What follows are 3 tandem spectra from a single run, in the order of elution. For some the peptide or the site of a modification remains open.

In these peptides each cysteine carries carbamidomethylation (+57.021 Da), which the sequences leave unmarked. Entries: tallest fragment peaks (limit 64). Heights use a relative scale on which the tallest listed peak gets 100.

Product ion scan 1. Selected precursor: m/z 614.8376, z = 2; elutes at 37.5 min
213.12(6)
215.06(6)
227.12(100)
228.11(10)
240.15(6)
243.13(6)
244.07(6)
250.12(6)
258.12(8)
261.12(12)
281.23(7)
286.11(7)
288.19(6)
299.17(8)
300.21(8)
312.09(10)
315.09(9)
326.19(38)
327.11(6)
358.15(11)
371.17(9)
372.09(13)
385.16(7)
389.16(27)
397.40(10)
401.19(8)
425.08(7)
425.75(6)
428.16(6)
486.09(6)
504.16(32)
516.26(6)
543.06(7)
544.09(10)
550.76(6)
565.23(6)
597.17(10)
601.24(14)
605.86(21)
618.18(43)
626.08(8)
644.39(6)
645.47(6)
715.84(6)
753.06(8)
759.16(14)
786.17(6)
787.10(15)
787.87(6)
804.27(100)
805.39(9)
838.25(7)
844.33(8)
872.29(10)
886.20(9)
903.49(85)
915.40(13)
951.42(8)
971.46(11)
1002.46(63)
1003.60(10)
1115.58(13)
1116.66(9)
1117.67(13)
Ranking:
1) LLVVWNN(+0.98)QNK (confidence 95%)
PTMs: deamidation on N7
Mass error: -0.4 ppm
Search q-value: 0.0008
Observed mass: 1227.661 Da
Matched peaks: b2 (227.12) | y6 (804.27) | y7 (903.49) | y8 (1002.46) | y5 (618.18) | b3 (326.19) | y4 (504.16) | y3 (389.16) | prec-H2O++ (605.86) | y5-NH3 (601.24) | y3-NH3 (372.09) | y9 (1115.58) | y2 (261.12) | y8 M+1 (1003.60) | y9 M+1 (1116.66) | y6 M+1 (805.39) | y3-H2O (371.17) | b8-NH3 (951.42) | y2-NH3 (244.07) | y2-H2O (243.13) | y4-H2O (486.09)

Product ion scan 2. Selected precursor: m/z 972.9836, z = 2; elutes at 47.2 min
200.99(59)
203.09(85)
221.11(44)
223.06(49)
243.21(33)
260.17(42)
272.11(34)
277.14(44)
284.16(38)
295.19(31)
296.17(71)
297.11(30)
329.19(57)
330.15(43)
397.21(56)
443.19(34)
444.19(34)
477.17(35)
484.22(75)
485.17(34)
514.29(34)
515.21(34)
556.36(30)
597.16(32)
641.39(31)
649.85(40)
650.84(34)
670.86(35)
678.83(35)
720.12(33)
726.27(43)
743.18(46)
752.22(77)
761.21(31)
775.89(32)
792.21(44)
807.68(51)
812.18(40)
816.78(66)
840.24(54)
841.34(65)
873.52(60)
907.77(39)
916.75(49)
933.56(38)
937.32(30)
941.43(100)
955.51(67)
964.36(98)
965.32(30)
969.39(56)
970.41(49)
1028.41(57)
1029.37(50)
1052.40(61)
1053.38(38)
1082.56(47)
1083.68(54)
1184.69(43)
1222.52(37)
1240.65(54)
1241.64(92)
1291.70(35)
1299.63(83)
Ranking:
1) ISIEM(+15.99)NGTLEDQ(+0.98)LSHLK (confidence 70%)
2) ISIEM(+15.99)N(+0.98)GTLEDQLSHLK (confidence 25%)
Same sequence; the site is what is uncertain.
Observed mass: 1943.953 Da
Matched peaks for the first candidate: y11 (1241.64) | y4 (484.22) | b3-H2O (296.17) | y7 (841.34) | b2 (200.99) | y3 (397.21) | y8 (970.41) | y10 (1184.69) | y6 (726.27) | y2 (260.17) | b4 (443.19) | y5 (597.16) | b7 (761.21)

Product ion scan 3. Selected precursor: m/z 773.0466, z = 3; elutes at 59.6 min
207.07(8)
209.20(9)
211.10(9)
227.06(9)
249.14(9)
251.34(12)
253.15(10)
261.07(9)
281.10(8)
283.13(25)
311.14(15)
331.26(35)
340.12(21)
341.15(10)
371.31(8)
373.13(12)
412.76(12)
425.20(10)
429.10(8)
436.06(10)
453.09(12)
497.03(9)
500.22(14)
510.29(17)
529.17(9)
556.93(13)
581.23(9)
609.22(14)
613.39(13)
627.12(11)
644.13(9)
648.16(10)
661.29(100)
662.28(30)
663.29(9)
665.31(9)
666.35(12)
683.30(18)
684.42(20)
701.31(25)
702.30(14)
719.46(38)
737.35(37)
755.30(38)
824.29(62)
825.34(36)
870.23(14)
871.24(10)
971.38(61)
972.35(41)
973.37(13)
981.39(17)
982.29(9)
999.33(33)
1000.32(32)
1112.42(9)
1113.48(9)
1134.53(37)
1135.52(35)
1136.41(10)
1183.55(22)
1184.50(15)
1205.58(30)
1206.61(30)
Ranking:
1) EPMIGVN(+0.98)QELAYFYPELFR (confidence 65%)
2) EPMIGVNQ(+0.98)ELAYFYPELFR (confidence 30%)
Same sequence; the site is what is uncertain.
Observed mass: 2316.118 Da
Matched peaks for the first candidate: y5 (661.29) | y6 (824.29) | y7 (971.38) | y7 M+1 (972.35) | y8 (1134.53) | y6 M+1 (825.34) | y5++ (331.26) | b9 (999.33) | y5 M+1 (662.28) | y9 (1205.58) | b11 (1183.55) | b3-H2O (340.12) | b9-H2O (981.39) | b11 M+1 (1184.50) | b8 (870.23) | b9++ or a5 (500.22) | b6-H2O (609.22) | b10++ (556.93) | y6++ (412.76) | b4-H2O (453.09) | b6 (627.12) | b8 M+1 (871.24) | b2 (227.06) | b10 (1112.42) | b9-H2O M+1 (982.29)

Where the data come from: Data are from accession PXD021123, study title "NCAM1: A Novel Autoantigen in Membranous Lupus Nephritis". The sample originates from Homo sapiens. Cleaved with trypsin. Spectra from Orbitrap Fusion Lumos, fragmentation method HCD. Fragment tolerance: 0.5 m/z.